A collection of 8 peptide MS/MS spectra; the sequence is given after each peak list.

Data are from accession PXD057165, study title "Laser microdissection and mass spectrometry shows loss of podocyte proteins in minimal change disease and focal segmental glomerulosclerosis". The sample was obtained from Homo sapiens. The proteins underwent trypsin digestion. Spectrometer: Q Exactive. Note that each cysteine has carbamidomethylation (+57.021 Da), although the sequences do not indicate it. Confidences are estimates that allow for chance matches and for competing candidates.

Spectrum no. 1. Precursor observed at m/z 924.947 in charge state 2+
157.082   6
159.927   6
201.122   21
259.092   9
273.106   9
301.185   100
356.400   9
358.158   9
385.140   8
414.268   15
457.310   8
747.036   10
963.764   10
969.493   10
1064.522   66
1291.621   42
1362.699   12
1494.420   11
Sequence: DLEEAGGLGTEFSELPGK
Match probability: 0.90
Elemental formula: C80H125N19O31
Fragment annotation:
157.082   6 ?
159.927   6 ?
201.122   21 a2
259.092   9 internal EE
273.106   9 ?
301.185   100 y3
356.400   9 ?
358.158   9 b3
385.140   8 ?
414.268   15 y4
457.310   8 ?
747.036   10 ?
963.764   10 ?
969.493   10 ?
1064.522   66 y10
1291.621   42 ?
1362.699   12 ?
1494.420   11 ?

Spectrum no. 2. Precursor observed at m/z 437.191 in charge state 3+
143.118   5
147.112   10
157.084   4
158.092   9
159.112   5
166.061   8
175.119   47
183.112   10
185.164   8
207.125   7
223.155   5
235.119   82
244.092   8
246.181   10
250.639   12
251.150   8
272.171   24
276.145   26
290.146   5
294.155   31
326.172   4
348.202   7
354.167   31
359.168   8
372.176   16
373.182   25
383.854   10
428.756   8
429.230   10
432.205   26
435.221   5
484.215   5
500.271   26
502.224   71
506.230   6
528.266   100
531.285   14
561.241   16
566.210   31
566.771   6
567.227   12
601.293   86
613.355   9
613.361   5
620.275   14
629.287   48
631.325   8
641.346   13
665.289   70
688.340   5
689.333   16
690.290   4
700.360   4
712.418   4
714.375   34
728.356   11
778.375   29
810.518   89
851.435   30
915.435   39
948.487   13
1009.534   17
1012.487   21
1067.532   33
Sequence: SRDFNEECPR
Match probability: 0.90
Elemental formula: C52H80N18O20S
Fragment annotation:
143.118   5 ?
147.112   10 ?
157.084   4 ?
158.092   9 y1-NH3
159.112   5 ?
166.061   8 ?
175.119   47 y1
183.112   10 ?
185.164   8 ?
207.125   7 ?
223.155   5 ?
235.119   82 ?
244.092   8 ?
246.181   10 ?
250.639   12 ?
251.150   8 ?
272.171   24 y2
276.145   26 ?
290.146   5 ?
294.155   31 ?
326.172   4 ?
348.202   7 ?
354.167   31 ?
359.168   8 b3
372.176   16 ?
373.182   25 ?
383.854   10 ?
428.756   8 ?
429.230   10 ?
432.205   26 y3
435.221   5 ?
484.215   5 ?
500.271   26 ?
502.224   71 ?
506.230   6 b4
528.266   100 ?
531.285   14 ?
561.241   16 y4
566.210   31 ?
566.771   6 ?
567.227   12 ?
601.293   86 ?
613.355   9 ?
613.361   5 ?
620.275   14 b5
629.287   48 ?
631.325   8 ?
641.346   13 ?
665.289   70 ?
688.340   5 ?
689.333   16 ?
690.290   4 y5
700.360   4 ?
712.418   4 ?
714.375   34 ?
728.356   11 ?
778.375   29 ?
810.518   89 ?
851.435   30 ?
915.435   39 ?
948.487   13 ?
1009.534   17 ?
1012.487   21 ?
1067.532   33 ?

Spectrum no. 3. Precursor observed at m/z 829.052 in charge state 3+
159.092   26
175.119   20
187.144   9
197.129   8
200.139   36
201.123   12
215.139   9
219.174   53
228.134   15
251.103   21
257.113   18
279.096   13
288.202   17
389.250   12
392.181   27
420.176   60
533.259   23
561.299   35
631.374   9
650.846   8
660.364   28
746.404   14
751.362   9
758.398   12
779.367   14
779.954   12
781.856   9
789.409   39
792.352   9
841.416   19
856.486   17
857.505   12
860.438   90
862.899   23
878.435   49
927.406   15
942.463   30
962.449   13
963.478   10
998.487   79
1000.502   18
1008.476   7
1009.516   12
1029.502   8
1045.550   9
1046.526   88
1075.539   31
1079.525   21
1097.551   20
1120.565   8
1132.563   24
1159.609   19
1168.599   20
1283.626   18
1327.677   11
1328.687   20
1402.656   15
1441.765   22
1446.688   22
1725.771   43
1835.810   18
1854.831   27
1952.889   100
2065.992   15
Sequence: (ac)-VDYIVEYDYDAVHDDELTIR
Match probability: 0.99
Elemental formula: C111H161N25O40
Fragment annotation:
159.092   26 ?
175.119   20 y1
187.144   9 ?
197.129   8 ?
200.139   36 ?
201.123   12 ?
215.139   9 ?
219.174   53 ?
228.134   15 ?
251.103   21 ?
257.113   18 b2
279.096   13 ?
288.202   17 y2
389.250   12 y3
392.181   27 a3
420.176   60 b3
533.259   23 b4
561.299   35 ?
631.374   9 y5
650.846   8 ?
660.364   28 ?
746.404   14 y6
751.362   9 ?
758.398   12 ?
779.367   14 ?
779.954   12 ?
781.856   9 ?
789.409   39 ?
792.352   9 ?
841.416   19 ?
856.486   17 ?
857.505   12 ?
860.438   90 ?
862.899   23 y14^2+
878.435   49 ?
927.406   15 y15^2+
942.463   30 ?
962.449   13 ?
963.478   10 ?
998.487   79 y8
1000.502   18 ?
1008.476   7 ?
1009.516   12 ?
1029.502   8 ?
1045.550   9 ?
1046.526   88 ?
1075.539   31 ?
1079.525   21 ?
1097.551   20 y9
1120.565   8 ?
1132.563   24 ?
1159.609   19 ?
1168.599   20 y10
1283.626   18 y11
1327.677   11 ?
1328.687   20 ?
1402.656   15 ?
1441.765   22 ?
1446.688   22 y12
1725.771   43 ?
1835.810   18 y15-H2O
1854.831   27 ?
1952.889   100 y16
2065.992   15 y17

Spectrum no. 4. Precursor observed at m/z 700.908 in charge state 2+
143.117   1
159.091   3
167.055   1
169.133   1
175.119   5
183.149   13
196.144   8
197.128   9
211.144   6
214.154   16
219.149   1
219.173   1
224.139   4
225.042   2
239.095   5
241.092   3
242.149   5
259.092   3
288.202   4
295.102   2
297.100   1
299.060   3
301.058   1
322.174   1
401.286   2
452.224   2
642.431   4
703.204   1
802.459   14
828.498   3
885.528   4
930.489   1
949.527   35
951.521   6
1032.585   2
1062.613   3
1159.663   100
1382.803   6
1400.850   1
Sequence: QLPIFCQLILR
Match probability: 0.99
Elemental formula: C65H109N17O15S
Fragment annotation:
143.117   1 ?
159.091   3 ?
167.055   1 ?
169.133   1 ?
175.119   5 y1
183.149   13 internal LP-CO
196.144   8 ?
197.128   9 ?
211.144   6 internal LP
214.154   16 a2
219.149   1 ?
219.173   1 ?
224.139   4 b2-H2O
225.042   2 ?
239.095   5 ?
241.092   3 ?
242.149   5 b2
259.092   3 ?
288.202   4 y2
295.102   2 ?
297.100   1 ?
299.060   3 ?
301.058   1 ?
322.174   1 b3-NH3
401.286   2 y3
452.224   2 ?
642.431   4 y5
703.204   1 ?
802.459   14 y6
828.498   3 ?
885.528   4 ?
930.489   1 ?
949.527   35 y7
951.521   6 ?
1032.585   2 ?
1062.613   3 y8
1159.663   100 y9
1382.803   6 ?
1400.850   1 ?

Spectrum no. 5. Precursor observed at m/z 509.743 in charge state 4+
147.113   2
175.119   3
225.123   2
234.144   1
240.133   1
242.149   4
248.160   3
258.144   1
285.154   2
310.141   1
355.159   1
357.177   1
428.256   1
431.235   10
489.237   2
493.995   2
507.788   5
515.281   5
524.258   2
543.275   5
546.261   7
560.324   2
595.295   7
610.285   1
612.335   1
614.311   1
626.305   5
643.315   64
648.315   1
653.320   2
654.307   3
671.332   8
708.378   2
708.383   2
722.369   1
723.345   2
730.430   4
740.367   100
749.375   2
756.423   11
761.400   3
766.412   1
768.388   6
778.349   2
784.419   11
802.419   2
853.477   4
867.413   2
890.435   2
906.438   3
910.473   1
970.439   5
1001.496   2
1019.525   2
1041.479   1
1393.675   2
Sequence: HRTEALM(ox)DAQKEDFNSK
Match probability: 0.90
Elemental formula: C84H134N26O31S
Fragment annotation:
147.113   2 y1
175.119   3 ?
225.123   2 ?
234.144   1 y2
240.133   1 ?
242.149   4 ?
248.160   3 ?
258.144   1 ?
285.154   2 ?
310.141   1 ?
355.159   1 ?
357.177   1 ?
428.256   1 ?
431.235   10 ?
489.237   2 y8-H2O^2+
493.995   2 ?
507.788   5 ?
515.281   5 ?
524.258   2 b4
543.275   5 ?
546.261   7 ?
560.324   2 ?
595.295   7 b5
610.285   1 y5
612.335   1 ?
614.311   1 ?
626.305   5 ?
643.315   64 ?
648.315   1 ?
653.320   2 ?
654.307   3 ?
671.332   8 ?
708.378   2 b6
708.383   2 ?
722.369   1 ?
723.345   2 ?
730.430   4 ?
740.367   100 ?
749.375   2 ?
756.423   11 ?
761.400   3 ?
766.412   1 ?
768.388   6 ?
778.349   2 ?
784.419   11 ?
802.419   2 ?
853.477   4 ?
867.413   2 y7
890.435   2 ?
906.438   3 b8-CH4SO
910.473   1 ?
970.439   5 b8
1001.496   2 ?
1019.525   2 ?
1041.479   1 b9
1393.675   2 ?

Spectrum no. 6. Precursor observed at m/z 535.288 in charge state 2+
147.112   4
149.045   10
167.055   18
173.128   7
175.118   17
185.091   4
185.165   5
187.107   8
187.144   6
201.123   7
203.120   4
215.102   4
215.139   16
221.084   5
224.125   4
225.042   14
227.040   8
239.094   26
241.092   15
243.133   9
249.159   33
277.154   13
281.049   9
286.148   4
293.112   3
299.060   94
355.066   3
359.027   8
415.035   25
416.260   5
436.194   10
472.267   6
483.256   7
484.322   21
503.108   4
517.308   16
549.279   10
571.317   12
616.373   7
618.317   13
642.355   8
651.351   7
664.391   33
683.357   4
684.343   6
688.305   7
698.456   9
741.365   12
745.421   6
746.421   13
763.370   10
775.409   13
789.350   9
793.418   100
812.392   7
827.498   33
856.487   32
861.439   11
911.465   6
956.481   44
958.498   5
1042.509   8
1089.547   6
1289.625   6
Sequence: IYEFTLQR
Match probability: 0.99
Elemental formula: C50H76N12O14
Fragment annotation:
147.112   4 ?
149.045   10 ?
167.055   18 ?
173.128   7 ?
175.118   17 y1
185.091   4 ?
185.165   5 ?
187.107   8 ?
187.144   6 ?
201.123   7 ?
203.120   4 ?
215.102   4 ?
215.139   16 ?
221.084   5 ?
224.125   4 ?
225.042   14 ?
227.040   8 ?
239.094   26 ?
241.092   15 ?
243.133   9 ?
249.159   33 a2
277.154   13 b2
281.049   9 ?
286.148   4 y2-NH3
293.112   3 ?
299.060   94 ?
355.066   3 ?
359.027   8 ?
415.035   25 ?
416.260   5 y3
436.194   10 ?
472.267   6 ?
483.256   7 ?
484.322   21 ?
503.108   4 ?
517.308   16 y4
549.279   10 ?
571.317   12 ?
616.373   7 ?
618.317   13 ?
642.355   8 ?
651.351   7 ?
664.391   33 ?
683.357   4 ?
684.343   6 ?
688.305   7 ?
698.456   9 ?
741.365   12 ?
745.421   6 ?
746.421   13 ?
763.370   10 ?
775.409   13 y6-H2O
789.350   9 ?
793.418   100 y6
812.392   7 ?
827.498   33 ?
856.487   32 ?
861.439   11 ?
911.465   6 ?
956.481   44 y7
958.498   5 ?
1042.509   8 ?
1089.547   6 ?
1289.625   6 ?

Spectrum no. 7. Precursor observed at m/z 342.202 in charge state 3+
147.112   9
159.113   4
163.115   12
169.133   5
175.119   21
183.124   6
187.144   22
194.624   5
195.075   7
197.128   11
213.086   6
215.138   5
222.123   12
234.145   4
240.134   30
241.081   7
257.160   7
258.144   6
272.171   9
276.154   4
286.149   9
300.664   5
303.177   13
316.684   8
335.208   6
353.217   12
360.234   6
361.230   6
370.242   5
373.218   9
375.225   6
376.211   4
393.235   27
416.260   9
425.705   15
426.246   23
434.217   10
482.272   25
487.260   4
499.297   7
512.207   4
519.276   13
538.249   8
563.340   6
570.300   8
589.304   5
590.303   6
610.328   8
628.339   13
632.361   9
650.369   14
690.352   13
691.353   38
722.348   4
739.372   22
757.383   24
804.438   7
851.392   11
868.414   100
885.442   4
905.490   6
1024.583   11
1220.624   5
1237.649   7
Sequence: RVHLGSVEK
Match probability: 0.90
Elemental formula: C44H77N15O13
Fragment annotation:
147.112   9 y1
159.113   4 ?
163.115   12 ?
169.133   5 ?
175.119   21 ?
183.124   6 ?
187.144   22 ?
194.624   5 ?
195.075   7 ?
197.128   11 ?
213.086   6 ?
215.138   5 ?
222.123   12 ?
234.145   4 ?
240.134   30 ?
241.081   7 ?
257.160   7 ?
258.144   6 y2-H2O
272.171   9 ?
276.154   4 y2
286.149   9 ?
300.664   5 ?
303.177   13 ?
316.684   8 y6^2+
335.208   6 ?
353.217   12 ?
360.234   6 ?
361.230   6 ?
370.242   5 ?
373.218   9 ?
375.225   6 y3
376.211   4 b3-NH3
393.235   27 b3
416.260   9 ?
425.705   15 ?
426.246   23 ?
434.217   10 ?
482.272   25 ?
487.260   4 ?
499.297   7 ?
512.207   4 ?
519.276   13 y5
538.249   8 ?
563.340   6 b5
570.300   8 ?
589.304   5 ?
590.303   6 ?
610.328   8 ?
628.339   13 ?
632.361   9 y6
650.369   14 b6
690.352   13 ?
691.353   38 ?
722.348   4 ?
739.372   22 ?
757.383   24 ?
804.438   7 ?
851.392   11 ?
868.414   100 ?
885.442   4 ?
905.490   6 ?
1024.583   11 precursor
1220.624   5 ?
1237.649   7 ?

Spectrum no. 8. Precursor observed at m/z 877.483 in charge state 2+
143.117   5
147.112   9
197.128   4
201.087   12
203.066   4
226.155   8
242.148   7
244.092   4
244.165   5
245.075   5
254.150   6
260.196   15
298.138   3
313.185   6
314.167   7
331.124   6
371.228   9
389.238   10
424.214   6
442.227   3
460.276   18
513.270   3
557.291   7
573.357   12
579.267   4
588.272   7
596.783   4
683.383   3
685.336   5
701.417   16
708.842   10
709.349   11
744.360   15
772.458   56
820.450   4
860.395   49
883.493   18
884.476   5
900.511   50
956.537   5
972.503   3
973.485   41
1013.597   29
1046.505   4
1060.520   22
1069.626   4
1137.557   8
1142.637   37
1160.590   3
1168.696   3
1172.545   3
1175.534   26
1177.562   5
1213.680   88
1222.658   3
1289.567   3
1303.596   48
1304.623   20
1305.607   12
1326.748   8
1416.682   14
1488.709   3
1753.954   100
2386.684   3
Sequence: DELEVVLKDVLQEPK
Match probability: 0.90
Elemental formula: C78H132N18O27
Fragment annotation:
143.117   5 ?
147.112   9 y1
197.128   4 ?
201.087   12 ?
203.066   4 ?
226.155   8 y2-H2O
242.148   7 ?
244.092   4 ?
244.165   5 y2
245.075   5 b2
254.150   6 ?
260.196   15 ?
298.138   3 ?
313.185   6 ?
314.167   7 ?
331.124   6 ?
371.228   9 ?
389.238   10 ?
424.214   6 ?
442.227   3 ?
460.276   18 ?
513.270   3 ?
557.291   7 ?
573.357   12 ?
579.267   4 ?
588.272   7 ?
596.783   4 ?
683.383   3 ?
685.336   5 b6
701.417   16 ?
708.842   10 ?
709.349   11 ?
744.360   15 ?
772.458   56 ?
820.450   4 ?
860.395   49 ?
883.493   18 ?
884.476   5 ?
900.511   50 ?
956.537   5 y8
972.503   3 ?
973.485   41 ?
1013.597   29 ?
1046.505   4 ?
1060.520   22 ?
1069.626   4 y9
1137.557   8 ?
1142.637   37 ?
1160.590   3 ?
1168.696   3 y10
1172.545   3 ?
1175.534   26 ?
1177.562   5 ?
1213.680   88 ?
1222.658   3 ?
1289.567   3 ?
1303.596   48 ?
1304.623   20 ?
1305.607   12 ?
1326.748   8 ?
1416.682   14 ?
1488.709   3 ?
1753.954   100 precursor
2386.684   3 ?